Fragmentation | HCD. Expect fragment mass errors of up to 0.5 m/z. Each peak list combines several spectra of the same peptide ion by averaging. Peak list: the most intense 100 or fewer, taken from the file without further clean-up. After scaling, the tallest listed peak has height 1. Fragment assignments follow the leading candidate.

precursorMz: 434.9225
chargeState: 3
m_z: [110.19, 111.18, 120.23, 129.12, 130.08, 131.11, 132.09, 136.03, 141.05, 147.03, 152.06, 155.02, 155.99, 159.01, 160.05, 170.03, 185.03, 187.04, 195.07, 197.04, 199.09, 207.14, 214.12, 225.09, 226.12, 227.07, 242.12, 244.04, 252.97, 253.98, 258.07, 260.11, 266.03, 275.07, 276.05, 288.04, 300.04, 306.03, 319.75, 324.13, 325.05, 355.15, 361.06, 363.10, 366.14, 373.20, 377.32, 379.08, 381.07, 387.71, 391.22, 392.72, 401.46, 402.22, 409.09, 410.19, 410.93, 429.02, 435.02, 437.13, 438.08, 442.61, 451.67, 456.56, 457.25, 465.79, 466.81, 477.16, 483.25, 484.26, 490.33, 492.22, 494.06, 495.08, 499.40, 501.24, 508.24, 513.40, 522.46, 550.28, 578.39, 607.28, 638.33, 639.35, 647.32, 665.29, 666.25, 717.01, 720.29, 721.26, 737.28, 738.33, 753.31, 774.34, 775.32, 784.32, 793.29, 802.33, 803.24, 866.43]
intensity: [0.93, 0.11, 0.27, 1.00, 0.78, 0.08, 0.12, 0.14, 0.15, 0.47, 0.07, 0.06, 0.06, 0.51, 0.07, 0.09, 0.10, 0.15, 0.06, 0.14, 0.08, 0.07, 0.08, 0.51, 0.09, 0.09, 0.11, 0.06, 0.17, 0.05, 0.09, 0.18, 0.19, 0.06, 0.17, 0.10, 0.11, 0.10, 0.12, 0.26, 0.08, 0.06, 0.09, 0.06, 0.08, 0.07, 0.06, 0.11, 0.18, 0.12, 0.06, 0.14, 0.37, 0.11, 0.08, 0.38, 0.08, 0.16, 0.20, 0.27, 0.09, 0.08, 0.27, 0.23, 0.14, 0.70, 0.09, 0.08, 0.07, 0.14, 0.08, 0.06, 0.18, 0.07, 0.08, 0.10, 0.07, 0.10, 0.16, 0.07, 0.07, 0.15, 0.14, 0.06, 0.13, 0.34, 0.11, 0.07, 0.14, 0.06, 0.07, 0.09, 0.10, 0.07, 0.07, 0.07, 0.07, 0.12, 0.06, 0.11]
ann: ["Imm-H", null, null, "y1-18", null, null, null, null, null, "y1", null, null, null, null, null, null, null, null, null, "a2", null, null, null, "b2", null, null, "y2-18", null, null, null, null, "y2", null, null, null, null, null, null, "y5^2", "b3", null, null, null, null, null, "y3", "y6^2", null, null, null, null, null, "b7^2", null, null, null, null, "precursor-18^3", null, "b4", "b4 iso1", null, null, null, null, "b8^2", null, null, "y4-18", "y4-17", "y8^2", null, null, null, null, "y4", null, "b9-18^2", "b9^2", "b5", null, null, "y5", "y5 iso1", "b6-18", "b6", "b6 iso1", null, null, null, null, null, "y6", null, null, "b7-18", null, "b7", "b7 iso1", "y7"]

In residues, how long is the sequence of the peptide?
11 residues long.

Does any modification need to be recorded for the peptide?
Modifications to report: none.

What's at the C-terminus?
Lysine (K)

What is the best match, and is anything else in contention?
{"HSVILDHQLLK": "very high"}